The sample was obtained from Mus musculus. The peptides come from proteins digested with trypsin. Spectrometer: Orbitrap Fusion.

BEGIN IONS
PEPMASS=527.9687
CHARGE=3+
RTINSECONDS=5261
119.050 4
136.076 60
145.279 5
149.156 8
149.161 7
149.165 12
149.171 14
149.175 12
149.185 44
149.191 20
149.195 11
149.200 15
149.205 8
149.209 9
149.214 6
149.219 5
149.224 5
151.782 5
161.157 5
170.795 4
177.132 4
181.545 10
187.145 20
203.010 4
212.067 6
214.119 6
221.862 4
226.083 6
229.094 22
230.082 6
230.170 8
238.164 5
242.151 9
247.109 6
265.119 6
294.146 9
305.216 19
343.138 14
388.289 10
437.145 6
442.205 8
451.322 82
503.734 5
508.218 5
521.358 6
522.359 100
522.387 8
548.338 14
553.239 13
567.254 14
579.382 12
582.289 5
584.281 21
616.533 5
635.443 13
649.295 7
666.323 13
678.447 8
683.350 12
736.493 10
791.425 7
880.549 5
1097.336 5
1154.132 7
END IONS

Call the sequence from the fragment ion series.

Precursor: m/z 527.9687; charge: 3+; neutral mass: 1580.884 Da.

y ladder as read from the C-terminus, with water plus a proton (19.018) as the base:
y1 451.322: +432.304 = K(+304.21)
y2 522.359: +71.037 = A
y3 635.443: +113.084 = L/I
y4 736.493: +101.050 = T
MH+ - last y ion: 845.40 = a gap, not read here

b-ion ladder, read starting at the N-terminus, from a single proton (1.007):
b2 242.151: +241.144 = a gap that may be L/I + Q (this step gives no order)
b(n) 584.281: +342.130 = a gap, not read here
b(n) 683.350: +99.069 = V

Given the precursor mass, the b ion at 683.350 and the y ion at 736.493 break bonds that are 163.06 apart: Y

That gives [gap 241.144][gap 342.130]VYTLAK[+304.2071]; these steps do not settle the rest. Read L as L or I.

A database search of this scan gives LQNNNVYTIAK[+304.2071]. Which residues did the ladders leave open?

Gap 241.144 -> LQ (241.143)
Gap 342.130 -> NNN (342.129)
Calculated mass 1580.885 Da; observed 1580.884 Da.

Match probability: 99%
Assigned peaks: 522.36 = y2; 451.32 = y1; 136.08 = imm. Y; 229.09 = internal NN; 584.28 = b5; 305.22 = tag ion; 343.14 = internal NNN; 567.25 = b5-17; 666.32 = b6-17; 635.44 = y3; 683.35 = b6; 736.49 = y4; 242.15 = b2; 442.21 = internal NNNV; 247.11 = internal YT-18; 214.12 = internal NV; 265.12 = internal YT